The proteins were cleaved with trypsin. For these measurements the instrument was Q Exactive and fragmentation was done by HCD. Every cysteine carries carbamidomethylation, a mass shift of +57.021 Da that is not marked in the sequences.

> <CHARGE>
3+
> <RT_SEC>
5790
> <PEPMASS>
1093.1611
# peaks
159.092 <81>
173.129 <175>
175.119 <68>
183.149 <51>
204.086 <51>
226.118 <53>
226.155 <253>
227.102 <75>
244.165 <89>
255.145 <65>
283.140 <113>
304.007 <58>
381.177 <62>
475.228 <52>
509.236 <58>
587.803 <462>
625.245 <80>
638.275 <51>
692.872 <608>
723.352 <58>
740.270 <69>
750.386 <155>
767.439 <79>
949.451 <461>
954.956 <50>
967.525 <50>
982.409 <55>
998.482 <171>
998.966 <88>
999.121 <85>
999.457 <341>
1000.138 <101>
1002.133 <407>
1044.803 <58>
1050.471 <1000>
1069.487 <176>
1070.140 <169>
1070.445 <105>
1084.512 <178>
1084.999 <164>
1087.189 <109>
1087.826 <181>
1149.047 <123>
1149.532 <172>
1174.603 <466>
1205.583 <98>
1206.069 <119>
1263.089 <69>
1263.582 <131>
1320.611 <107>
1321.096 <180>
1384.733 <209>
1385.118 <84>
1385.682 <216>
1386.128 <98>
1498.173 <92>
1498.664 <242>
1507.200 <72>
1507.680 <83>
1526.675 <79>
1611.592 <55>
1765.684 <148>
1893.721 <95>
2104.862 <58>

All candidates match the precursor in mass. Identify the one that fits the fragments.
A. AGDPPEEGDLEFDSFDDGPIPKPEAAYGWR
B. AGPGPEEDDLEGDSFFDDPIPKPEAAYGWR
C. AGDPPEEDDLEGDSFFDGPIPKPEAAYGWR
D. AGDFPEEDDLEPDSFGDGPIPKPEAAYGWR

Answer: B, AGPGPEEDDLEGDSFFDDPIPKPEAAYGWR.

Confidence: 0.99
Peak annotations: 175.119 = y1 +R, 723.352 = y6, 949.451 = y8 +PE, 475.228 = y8++, 1174.603 = y10 +PK, 587.803 = y10++, 1384.733 = y12 +PI, 692.872 = y12++, 750.386 = y13++ +D, 954.956 = y16++ +FFD, 998.482 = y17++ +S, 1084.512 = y19++ +GD, 1149.047 = y20++ +E, 1205.583 = y21++ +L, 1263.089 = y22++ +D, 1320.611 = y23++ +D, 1385.118 = y24++ +E, 1498.173 = y26++ +PE, 1526.675 = y27++ +G, 1050.471 = y28+++ +P, 226.118 = b3 +AGP, 283.140 = b4 +G, 509.236 = b6 +PE, 638.275 = b7 +E, 1893.721 = b18, 255.145 = a4, 226.155 = int(PK), 227.102 = int(PE), 381.177 = int(PGPE), 625.245 = int(PGPEED), 159.092 = Imm-W, 1263.582 = y22++ iso1, 1498.664 = y26++ iso1